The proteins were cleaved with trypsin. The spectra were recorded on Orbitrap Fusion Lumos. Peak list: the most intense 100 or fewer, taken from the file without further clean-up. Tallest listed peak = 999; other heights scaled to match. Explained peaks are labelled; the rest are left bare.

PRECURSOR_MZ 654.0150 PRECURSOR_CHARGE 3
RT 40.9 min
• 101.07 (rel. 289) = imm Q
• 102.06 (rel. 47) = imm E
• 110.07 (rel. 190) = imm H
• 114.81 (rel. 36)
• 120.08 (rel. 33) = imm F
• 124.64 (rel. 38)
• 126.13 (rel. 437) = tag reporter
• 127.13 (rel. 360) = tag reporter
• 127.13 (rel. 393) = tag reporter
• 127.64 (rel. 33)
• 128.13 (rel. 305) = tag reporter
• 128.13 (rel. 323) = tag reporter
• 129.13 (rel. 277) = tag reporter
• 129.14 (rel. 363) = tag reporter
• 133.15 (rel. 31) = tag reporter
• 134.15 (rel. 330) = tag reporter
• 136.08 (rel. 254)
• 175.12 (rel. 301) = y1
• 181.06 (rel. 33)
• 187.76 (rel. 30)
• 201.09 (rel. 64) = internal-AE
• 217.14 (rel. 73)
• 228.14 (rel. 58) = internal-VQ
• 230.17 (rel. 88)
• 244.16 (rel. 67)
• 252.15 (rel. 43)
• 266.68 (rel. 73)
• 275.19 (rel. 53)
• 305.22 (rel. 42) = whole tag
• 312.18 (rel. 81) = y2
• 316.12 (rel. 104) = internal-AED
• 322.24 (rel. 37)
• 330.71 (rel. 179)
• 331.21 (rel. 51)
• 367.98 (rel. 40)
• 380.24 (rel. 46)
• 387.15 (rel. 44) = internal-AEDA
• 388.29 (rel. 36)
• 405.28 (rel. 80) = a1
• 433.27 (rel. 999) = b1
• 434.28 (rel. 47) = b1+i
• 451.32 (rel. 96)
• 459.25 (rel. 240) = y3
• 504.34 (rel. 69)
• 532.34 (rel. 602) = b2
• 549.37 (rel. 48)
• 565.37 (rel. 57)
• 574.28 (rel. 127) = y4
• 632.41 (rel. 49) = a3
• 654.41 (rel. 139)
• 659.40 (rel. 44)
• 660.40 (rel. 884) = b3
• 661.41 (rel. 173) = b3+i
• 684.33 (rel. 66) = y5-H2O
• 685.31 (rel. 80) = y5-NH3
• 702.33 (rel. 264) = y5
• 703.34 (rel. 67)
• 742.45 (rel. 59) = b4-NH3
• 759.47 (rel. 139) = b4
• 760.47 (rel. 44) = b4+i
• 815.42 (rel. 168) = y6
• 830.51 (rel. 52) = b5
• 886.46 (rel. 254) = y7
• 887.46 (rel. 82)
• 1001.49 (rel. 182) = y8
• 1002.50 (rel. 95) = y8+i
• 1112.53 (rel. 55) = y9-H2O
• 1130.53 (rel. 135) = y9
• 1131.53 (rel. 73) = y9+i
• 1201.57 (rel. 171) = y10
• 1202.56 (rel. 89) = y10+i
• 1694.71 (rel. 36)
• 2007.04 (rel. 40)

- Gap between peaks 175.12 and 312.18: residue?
  Gap 137.06: histidine (H), residue mass 137.06.

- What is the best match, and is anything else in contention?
  * [TMTpro]-QVQVAEDALQDFHR (0.99)

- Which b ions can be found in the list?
  b1, b2, b3, b4 and b5.

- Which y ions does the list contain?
  y1, y2, y3, y4, y5, y6, y7, y8, y9 and y10.

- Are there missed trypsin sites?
  It has none.

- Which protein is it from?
  N-terminal EF-hand calcium-binding protein 3 (Necab3, Q9D6J4), residues 258 to 271.